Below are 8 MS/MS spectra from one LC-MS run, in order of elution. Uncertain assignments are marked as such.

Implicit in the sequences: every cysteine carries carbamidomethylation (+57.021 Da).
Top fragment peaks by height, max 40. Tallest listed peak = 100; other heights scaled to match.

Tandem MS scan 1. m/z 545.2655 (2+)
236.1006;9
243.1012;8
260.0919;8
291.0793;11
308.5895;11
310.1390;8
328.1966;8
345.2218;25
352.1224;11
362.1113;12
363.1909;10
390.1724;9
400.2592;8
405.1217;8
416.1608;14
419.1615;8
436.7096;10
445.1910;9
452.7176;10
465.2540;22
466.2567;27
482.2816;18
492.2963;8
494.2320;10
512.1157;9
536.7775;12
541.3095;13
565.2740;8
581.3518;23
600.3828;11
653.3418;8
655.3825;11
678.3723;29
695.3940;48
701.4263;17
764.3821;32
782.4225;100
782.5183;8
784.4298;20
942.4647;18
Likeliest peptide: FCSNVHGIR
Conf.: 99%
Modifications: only the fixed ones
Labelled peaks: y3-NH3 at 328.1966 | y3 at 345.2218 | int. CSN at 362.1113 | y4-NH3 at 465.2540 | y4 at 482.2816 | y5 at 581.3518 | y6-NH3 at 678.3723 | y6 at 695.3940 | y7 at 782.4225 | y8 at 942.4647

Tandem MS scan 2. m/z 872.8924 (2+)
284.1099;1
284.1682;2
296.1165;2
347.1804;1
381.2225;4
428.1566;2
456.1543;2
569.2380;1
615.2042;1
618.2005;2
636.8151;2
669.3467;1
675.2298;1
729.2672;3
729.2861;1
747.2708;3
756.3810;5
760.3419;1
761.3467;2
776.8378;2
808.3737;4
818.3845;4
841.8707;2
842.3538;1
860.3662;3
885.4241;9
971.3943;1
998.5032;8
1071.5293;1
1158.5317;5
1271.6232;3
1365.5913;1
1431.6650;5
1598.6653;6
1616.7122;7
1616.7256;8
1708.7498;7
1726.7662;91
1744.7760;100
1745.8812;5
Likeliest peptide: EPSCLCIESCKPHK
Conf.: 99%
Modifications: only the fixed ones
Labelled peaks: y2 at 284.1682 | y3 at 381.2225 | b4-H2O at 456.1543 | b5-H2O at 569.2380 | y5 at 669.3467 | b6-H2O at 729.2672 | b6 at 747.2708 | y6 at 756.3810 | y13²⁺ at 808.3737 | b7-H2O at 842.3538 | b7 at 860.3662 | y7 at 885.4241 | b8-H2O at 971.3943 | y8 at 998.5032 | y9 at 1158.5317 | y10 at 1271.6232 | y11 at 1431.6650 | b13 at 1598.6653 | precursor at 1744.7760

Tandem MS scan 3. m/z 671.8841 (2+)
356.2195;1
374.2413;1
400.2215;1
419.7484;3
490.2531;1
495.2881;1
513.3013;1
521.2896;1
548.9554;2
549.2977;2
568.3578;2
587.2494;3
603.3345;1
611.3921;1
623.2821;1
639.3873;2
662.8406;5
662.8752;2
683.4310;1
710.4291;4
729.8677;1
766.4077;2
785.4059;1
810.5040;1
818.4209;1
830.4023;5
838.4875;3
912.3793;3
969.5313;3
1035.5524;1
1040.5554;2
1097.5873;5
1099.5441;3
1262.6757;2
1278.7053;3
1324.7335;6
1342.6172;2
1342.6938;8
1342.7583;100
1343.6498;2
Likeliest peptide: RAVLQAAQMAGVK
Conf.: 90%
Modifications: none
Labelled peaks: y4 at 374.2413 | b8²⁺ at 419.7484 | b11²⁺ at 549.2977 | b5 at 568.3578 | b6 at 639.3873 | precursor-H2O²⁺ at 662.8752 | b7 at 710.4291 | b8 at 838.4875 | b9 at 969.5313 | b10 at 1040.5554 | b11 at 1097.5873 | precursor at 1342.7583

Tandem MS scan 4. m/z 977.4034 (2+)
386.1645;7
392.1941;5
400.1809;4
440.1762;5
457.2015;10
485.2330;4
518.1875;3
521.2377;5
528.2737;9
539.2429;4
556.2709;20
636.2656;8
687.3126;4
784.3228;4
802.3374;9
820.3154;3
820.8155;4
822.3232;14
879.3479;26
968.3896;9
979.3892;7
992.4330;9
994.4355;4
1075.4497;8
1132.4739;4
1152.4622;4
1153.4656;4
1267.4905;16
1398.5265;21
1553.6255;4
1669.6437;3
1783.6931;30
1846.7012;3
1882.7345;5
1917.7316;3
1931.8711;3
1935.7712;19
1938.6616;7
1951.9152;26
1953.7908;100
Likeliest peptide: AVNDGVMDCLGGEDEMNK
Conf.: 99%
Modifications: only the fixed ones; Protein: trypsin (CFI, A0A673W3Y2)
Labelled peaks: int. VNDG at 386.1645 | y3 at 392.1941 | b4 at 400.1809 | b5-NH3 at 440.1762 | b5 at 457.2015 | y4 at 521.2377 | a6 at 528.2737 | b6-NH3 at 539.2429 | b6 at 556.2709 | y5 at 636.2656 | b7 at 687.3126 | b8-H2O at 784.3228 | b8 at 802.3374 | y7 at 822.3232 | y8 at 879.3479 | precursor-H2O²⁺ at 968.3896 | y9 at 992.4330 | b10 at 1075.4497 | b11 at 1132.4739 | y10 at 1152.4622 | y10+i at 1153.4656 | y11 at 1267.4905 | y12 at 1398.5265 | y15 at 1669.6437 | y16 at 1783.6931 | precursor at 1953.7908

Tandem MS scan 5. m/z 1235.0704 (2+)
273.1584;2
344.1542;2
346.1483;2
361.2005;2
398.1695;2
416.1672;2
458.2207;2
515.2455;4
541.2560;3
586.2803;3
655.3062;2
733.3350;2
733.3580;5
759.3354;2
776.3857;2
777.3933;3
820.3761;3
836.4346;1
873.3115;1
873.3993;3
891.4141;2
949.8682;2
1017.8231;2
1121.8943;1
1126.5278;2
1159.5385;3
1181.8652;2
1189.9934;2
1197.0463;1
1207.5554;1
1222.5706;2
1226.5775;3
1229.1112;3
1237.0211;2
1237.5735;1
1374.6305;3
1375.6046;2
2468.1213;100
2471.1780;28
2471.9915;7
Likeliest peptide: AETNVAFSAGFGGTGYYGPFNVDK
Conf.: 90%
Modifications: none
Labelled peaks: b4-H2O at 398.1695 | y4-NH3 at 458.2207 | b5 at 515.2455 | b6 at 586.2803 | b7 at 733.3580 | y7 at 776.3857 | b8 at 820.3761 | b9-H2O at 873.3993 | b9 at 891.4141 | y22-NH3²⁺ at 1126.5278 | y10 at 1159.5385 | precursor-NH3²⁺ at 1226.5775 | y13 at 1374.6305

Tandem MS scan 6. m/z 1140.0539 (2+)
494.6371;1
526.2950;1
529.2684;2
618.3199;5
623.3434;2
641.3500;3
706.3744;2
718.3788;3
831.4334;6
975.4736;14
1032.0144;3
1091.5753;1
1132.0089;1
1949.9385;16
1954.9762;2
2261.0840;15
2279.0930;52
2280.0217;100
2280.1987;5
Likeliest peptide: TDLPTLTDDDTLFNVNTDIR
Conf.: 90%
Modifications: none
Labelled peaks: y5 at 618.3199 | b6-H2O at 623.3434 | b6 at 641.3500 | y7 at 831.4334 | y17²⁺ at 975.4736 | y18²⁺ at 1032.0144 | y9 at 1091.5753 | y17 at 1949.9385 | precursor at 2279.0930

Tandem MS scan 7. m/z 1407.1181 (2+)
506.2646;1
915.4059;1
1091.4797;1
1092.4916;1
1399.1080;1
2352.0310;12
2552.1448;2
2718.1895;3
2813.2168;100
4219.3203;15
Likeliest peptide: CTSIPCTISAPEECLWTDWVMEK
Conf.: 60%
Labelled peaks: y4 at 506.2646 | b8-H2O at 915.4059 | b10 at 1091.4797 | b10+i at 1092.4916 | y19 at 2352.0310 | y21 at 2552.1448 | precursor at 2813.2168

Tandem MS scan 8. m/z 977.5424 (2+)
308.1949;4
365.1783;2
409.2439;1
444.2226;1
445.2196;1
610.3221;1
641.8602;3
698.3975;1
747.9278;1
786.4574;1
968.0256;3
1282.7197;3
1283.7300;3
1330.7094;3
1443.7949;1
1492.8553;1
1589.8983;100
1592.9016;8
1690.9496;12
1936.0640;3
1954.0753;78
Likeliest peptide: [Gln->pyro-Glu]-QGVPPPLPPKVTVNVCIR
Conf.: 60%
Labelled peaks: int. PPL at 308.1949 | b4 at 365.1783 | b5-H2O at 444.2226 | y11²⁺ at 641.8602 | y12²⁺ at 698.3975 | y14-H2O²⁺ at 786.4574 | y11 at 1282.7197 | y11+i at 1283.7300 | y13 at 1492.8553 | y14 at 1589.8983 | precursor at 1954.0753

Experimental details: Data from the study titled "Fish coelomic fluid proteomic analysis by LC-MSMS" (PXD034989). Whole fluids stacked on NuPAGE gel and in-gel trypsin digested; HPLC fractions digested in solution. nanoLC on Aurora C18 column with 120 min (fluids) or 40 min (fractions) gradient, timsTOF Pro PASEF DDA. Digestion of the proteins employed trypsin. Instrument for these spectra: timsTOF Pro.